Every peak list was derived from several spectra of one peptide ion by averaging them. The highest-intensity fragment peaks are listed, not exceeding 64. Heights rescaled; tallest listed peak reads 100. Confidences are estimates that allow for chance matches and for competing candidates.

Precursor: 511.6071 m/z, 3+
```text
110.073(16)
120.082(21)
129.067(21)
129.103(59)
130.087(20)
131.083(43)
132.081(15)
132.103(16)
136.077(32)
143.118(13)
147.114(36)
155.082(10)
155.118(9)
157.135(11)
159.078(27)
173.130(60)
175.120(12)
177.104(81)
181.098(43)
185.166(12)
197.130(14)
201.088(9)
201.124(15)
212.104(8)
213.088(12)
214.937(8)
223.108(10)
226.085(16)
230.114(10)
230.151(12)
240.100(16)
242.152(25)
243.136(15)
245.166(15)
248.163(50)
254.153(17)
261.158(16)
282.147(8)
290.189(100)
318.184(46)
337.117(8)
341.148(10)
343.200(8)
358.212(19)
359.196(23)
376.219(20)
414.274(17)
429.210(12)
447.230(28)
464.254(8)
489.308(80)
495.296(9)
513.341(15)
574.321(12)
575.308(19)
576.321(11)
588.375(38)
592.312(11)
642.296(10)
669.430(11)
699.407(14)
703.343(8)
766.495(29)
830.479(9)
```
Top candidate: (+57.02)-FLEQQNQVLQTK
Conf.: 0.95
Close rivals: FLE(+57.02)QQNQVLQTK (confidence 0.05)
Localization is not certain.
Elemental formula: C67H109N19O22 | Monoisotopic mass: 1531.7995 Da | Intensity explained: 52% | Residues whose order the peaks leave open: F1-L2, N6-Q7
Peak assignments (top candidate): y1 +K (147.11), y2 +T (248.16), y3 +Q (376.22), y4 +L (489.31), y5 +V (588.38), y7 +NQ (830.48), b2 +(+57.02)-FL (318.18), b3 +E (447.23), b5 +QQ (703.34), y1-H2O (129.10), y1-NH3 (130.09), y2-H2O (230.15), y3-H2O (358.21), y3-NH3 (359.20), y6-NH3 (699.41), a1 (177.10), a2 (290.19), int(QT-H2O) (212.10), int(QT) (230.11), int(LQ) (242.15), int(LE) (243.14), int(LQT) (343.20), Imm-F (120.08)

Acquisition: The analysed material came from Escherichia coli. Tandem mass spectra were obtained by HCD.